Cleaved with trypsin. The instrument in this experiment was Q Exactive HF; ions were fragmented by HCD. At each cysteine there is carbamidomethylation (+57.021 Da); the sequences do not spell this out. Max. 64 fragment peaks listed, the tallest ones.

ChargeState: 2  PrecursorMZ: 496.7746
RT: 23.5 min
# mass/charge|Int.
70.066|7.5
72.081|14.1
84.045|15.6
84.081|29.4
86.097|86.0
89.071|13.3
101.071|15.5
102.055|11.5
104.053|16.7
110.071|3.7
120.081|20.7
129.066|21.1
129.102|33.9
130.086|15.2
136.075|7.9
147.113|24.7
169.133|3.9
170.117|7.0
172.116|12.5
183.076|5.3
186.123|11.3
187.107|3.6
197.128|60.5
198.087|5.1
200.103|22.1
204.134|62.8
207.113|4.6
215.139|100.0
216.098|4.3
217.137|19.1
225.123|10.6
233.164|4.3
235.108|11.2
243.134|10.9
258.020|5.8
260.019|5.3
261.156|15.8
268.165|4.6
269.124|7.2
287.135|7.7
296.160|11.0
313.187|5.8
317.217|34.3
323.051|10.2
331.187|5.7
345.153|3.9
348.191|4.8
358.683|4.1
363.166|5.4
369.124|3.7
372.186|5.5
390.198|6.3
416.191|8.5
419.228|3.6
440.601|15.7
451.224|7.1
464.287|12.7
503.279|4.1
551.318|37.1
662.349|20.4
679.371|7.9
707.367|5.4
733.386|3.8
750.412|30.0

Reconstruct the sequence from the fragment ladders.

Precursor record: m/z 496.7746 | charge 2+ | neutral mass 991.535 Da.

y series | from C-terminus | start H2O + H+ (19.018):
y1 147.113: +128.095 = K
y2 204.134: +57.021 = G
y3 317.217: +113.083 = L/I
y4 464.287: +147.070 = F
y5 551.318: +87.031 = S
y6 679.371: +128.053 = Q
y7 750.412: +71.041 = A
MH+ minus the last y ion: 242.13 = a gap that may be E + L/I, or K + N (this step gives no order)

Together the steps give [gap 242.13]AQSFLGK, with each open stretch written as its mass. Read L as L or I.

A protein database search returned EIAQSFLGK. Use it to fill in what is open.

EI weighs 242.127, for the gap of 242.13.
Peptide mass: 991.534 Da (calculated).

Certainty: high
Peak annotations: 147.113 = y1 | 204.134 = y2 | 317.217 = y3 | 464.287 = y4 | 551.318 = y5 | 679.371 = y6 | 750.412 = y7 | 243.134 = b2 | 129.102 = y1-H2O | 130.086 = y1-NH3 | 186.123 = y2-H2O | 187.107 = y2-NH3 | 662.349 = y6-NH3 | 331.187 = y6-H2O(2+) | 733.386 = y7-NH3 | 225.123 = b2-H2O | 296.160 = b3-H2O | 102.055 = a1 | 215.139 = a2 | 198.087 = QS-H2O internal | 200.103 = AQ internal | 207.113 = SF-CO internal | 216.098 = QS internal | 235.108 = SF internal | 269.124 = AQS-H2O internal | 287.135 = AQS internal | 313.187 = IAQ internal | 345.153 = QSF-H2O internal | 348.191 = SFL internal | 363.166 = QSF internal | 84.045 = Imm-E-H2O | 84.081 = Imm-K-NH3 | 86.097 = Imm-L/I | 101.071 = Imm-Q | 120.081 = Imm-F